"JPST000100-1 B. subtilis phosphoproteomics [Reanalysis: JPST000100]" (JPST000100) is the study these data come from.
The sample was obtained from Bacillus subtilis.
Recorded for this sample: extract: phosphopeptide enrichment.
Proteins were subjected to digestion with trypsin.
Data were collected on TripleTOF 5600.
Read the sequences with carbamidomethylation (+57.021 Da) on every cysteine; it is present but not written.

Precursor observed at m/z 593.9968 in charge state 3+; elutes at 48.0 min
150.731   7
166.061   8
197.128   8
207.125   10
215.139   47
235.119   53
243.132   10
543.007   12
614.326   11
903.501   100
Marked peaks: 903.501 y9; 235.119 internal PH; 215.139 a2; 207.125 internal PH-28; 243.132 b2
First choice: EIIVSTPHPTAAFVAAR [0.60]; or something else [0.40]
Precursor neutral mass: 1778.969 Da